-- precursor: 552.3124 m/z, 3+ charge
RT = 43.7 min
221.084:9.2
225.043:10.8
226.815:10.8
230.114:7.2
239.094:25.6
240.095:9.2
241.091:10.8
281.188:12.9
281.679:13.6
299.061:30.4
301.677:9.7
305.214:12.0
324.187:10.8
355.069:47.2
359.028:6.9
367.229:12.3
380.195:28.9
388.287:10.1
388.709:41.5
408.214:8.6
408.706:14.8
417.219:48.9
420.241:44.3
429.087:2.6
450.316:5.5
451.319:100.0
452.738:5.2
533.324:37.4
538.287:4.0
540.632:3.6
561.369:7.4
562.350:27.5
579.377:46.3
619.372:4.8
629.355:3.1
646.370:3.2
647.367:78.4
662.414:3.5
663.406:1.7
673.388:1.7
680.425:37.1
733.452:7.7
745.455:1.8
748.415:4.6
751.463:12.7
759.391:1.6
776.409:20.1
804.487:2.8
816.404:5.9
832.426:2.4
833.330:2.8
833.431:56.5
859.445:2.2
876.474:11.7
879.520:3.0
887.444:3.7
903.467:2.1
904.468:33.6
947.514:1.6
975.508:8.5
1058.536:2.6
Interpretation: [TMTpro]-DLNEGAATQK[TMTpro]
Conf.: confident, 99%
Modifications: a TMTpro tag on the N-terminus and a TMTpro tag on K10 | Molecular formula: C58[13C]14H121N15[15N]4O24 | Matched intensity: 61% | Bonds covered: 9 of 9 | Neutral mass: 1653.915 Da | Order not shown by the fragments: none
Annotated peaks: 451.319 -> y1, 579.377 -> y2, 680.425 -> y3, 751.463 -> y4, 879.520 -> y6, 420.241 -> b1, 533.324 -> b2, 647.367 -> b3, 776.409 -> b4, 833.431 -> b5, 904.468 -> b6, 975.508 -> b7, 561.369 -> y2-H2O, 562.350 -> y2-NH3, 281.679 -> y2-NH3++, 662.414 -> y3-H2O, 733.452 -> y4-H2O, 367.229 -> y4-H2O++, 804.487 -> y5-H2O, 629.355 -> b3-H2O, 816.404 -> b5-NH3, 887.444 -> b6-NH3, 1058.536 -> b8-H2O, 619.372 -> a3, 748.415 -> a4, 876.474 -> a6, 947.514 -> a7, 230.114 -> TQ internal, 305.214 -> cleaved tag

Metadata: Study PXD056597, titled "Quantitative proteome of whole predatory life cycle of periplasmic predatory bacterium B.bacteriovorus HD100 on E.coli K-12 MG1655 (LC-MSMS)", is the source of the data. The origin of the sample is Bdellovibrio bacteriovorus HD100. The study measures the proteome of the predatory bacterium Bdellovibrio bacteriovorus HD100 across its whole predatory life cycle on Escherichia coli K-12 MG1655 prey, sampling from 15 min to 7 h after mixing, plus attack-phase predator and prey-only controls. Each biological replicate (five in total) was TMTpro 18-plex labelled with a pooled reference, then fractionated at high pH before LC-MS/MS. The sample: strain: HD100 and K-12 MG1655; material: cell pellet; genotype: wild type; medium: Ca/HEPES buffer. Cleavage enzyme: trypsin. Instrument used: Orbitrap Fusion Lumos.